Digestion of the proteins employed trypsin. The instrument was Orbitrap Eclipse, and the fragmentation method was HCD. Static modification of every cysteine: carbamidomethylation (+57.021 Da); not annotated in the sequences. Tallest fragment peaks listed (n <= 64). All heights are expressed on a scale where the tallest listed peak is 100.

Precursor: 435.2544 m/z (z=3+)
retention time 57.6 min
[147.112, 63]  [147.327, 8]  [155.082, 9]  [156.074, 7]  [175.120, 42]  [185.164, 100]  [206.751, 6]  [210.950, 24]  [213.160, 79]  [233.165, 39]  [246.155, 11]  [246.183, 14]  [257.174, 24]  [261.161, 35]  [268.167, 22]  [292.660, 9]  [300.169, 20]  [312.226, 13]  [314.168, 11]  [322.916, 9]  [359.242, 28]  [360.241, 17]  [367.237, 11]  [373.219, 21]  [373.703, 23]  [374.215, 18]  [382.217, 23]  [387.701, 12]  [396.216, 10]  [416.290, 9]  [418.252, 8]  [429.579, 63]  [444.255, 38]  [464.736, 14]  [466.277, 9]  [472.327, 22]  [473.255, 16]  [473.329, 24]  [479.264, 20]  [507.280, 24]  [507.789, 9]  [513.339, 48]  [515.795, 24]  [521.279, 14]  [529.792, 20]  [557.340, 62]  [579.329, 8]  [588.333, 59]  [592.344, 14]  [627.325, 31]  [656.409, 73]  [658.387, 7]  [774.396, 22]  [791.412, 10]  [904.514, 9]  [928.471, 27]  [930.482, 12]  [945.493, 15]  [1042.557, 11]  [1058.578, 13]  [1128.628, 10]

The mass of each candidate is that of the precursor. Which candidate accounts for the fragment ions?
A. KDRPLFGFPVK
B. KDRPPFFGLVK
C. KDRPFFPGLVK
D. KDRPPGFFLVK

KDRPFFPGLVK (C).

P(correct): 99%
Ion assignments:
y1 147.112
internal PG 155.082
internal LV-CO 185.164
internal LV 213.160
y2 246.183
y5++ 257.174
internal PGL 268.167
b5-NH3++ 314.168
internal PGLV 367.237
b3-H2O 382.217
b6-NH3++ 387.701
b6++ 396.216
y4 416.290
p-NH3+++ 429.579
y8-NH3++ 444.255
b8-NH3++ 464.736
b8++ 473.255
b4-H2O 479.264
y5 513.339
b9-NH3++ 521.279
b9++ 529.792
b10++ 579.329
y10++ 588.333
b5-NH3 627.325
b6-NH3 774.396
b6 791.412
y8 904.514
b8-NH3 928.471
b8 945.493
b9 1058.578